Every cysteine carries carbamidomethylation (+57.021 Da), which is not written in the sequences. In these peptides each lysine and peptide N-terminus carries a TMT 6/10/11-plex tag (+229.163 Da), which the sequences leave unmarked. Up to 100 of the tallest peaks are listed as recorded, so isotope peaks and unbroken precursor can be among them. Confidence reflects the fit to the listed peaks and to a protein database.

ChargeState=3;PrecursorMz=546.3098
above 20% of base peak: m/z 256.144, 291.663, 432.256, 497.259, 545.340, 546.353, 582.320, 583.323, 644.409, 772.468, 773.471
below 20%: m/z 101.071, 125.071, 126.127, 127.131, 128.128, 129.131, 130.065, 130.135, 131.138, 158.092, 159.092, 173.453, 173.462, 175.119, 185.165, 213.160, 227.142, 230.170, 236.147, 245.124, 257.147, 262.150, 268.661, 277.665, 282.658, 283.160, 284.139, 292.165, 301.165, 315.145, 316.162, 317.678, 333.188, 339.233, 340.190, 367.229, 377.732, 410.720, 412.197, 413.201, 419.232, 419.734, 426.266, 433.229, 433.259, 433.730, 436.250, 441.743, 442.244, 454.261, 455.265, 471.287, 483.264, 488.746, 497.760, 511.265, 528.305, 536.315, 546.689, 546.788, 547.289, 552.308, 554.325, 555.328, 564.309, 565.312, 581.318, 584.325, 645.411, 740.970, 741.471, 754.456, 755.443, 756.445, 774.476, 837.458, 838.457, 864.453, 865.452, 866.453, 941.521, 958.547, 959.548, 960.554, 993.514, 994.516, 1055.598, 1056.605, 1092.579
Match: HSQPWQVLVASR (confident, 99%)
PTMs: only the fixed ones
Molecular formula: C71[13C]4H118N21[15N]O19
Theoretical neutral mass: 1635.9048 Da
Mass error: +1.7 ppm
Matched intensity: 77%
Cleavages seen: 11 of 11
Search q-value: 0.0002
From protein: Prostate-specific antigen (KLK3, P07288)
Protein positions: 34-45
Fragment matches:
m/z 101.071: Imm-Q
m/z 126.127: reporter ion
m/z 127.131: reporter ion
m/z 128.128: reporter ion
m/z 129.131: reporter ion
m/z 130.135: reporter ion
m/z 131.138: reporter ion
m/z 158.092: y1-NH3
m/z 159.092: Imm-W
m/z 175.119: y1
m/z 185.165: internal VL-CO
m/z 213.160: internal VL
m/z 230.170: whole tag
m/z 245.124: y2-NH3
m/z 256.144: internal PW-CO
m/z 257.147: internal PW-CO M+1
m/z 262.150: y2
m/z 282.658: b3-H2O++
m/z 283.160: b3-H2O++ M+1
m/z 284.139: internal PW
m/z 291.663: b3++
m/z 292.165: b3++ M+1
m/z 315.145: internal WQ
m/z 316.162: y3-NH3
m/z 333.188: y3
m/z 339.233: a1
m/z 340.190: b4++
m/z 367.229: b1
m/z 377.732: y7-H2O++
m/z 412.197: internal QPW
m/z 413.201: internal QPW M+1
m/z 426.266: a2
m/z 432.256: y4
m/z 433.229: b5++
m/z 433.259: y4 M+1
m/z 433.730: b5++ M+1
m/z 436.250: b2-H2O
m/z 454.261: b2
m/z 455.265: b2 M+1
m/z 488.746: b6-NH3++
m/z 497.259: b6++
m/z 497.760: b6++ M+1
m/z 511.265: internal PWQV
m/z 528.305: y9++
m/z 554.325: a3
m/z 555.328: a3 M+1
m/z 564.309: b3-H2O
m/z 565.312: b3-H2O M+1
m/z 582.320: b3
m/z 583.323: b3 M+1
m/z 584.325: b3 M+2
m/z 644.409: y6
m/z 645.411: y6 M+1
m/z 754.456: y7-H2O
m/z 755.443: y7-NH3
m/z 756.445: y7-NH3 M+1
m/z 772.468: y7
m/z 773.471: y7 M+1
m/z 774.476: y7 M+2
m/z 837.458: a5
m/z 838.457: a5 M+1
m/z 865.452: b5
m/z 866.453: b5 M+1
m/z 941.521: y8-NH3
m/z 958.547: y8
m/z 959.548: y8 M+1
m/z 960.554: y8 M+2
m/z 993.514: b6
m/z 994.516: b6 M+1
m/z 1055.598: y9
m/z 1056.605: y9 M+1
m/z 1092.579: b7

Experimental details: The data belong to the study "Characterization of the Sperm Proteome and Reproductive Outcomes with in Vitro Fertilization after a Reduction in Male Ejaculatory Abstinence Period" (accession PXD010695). The biological source of the sample is Homo sapiens. The peptides result from digestion with trypsin. For these measurements the instrument was Orbitrap Fusion and fragmentation was done by HCD.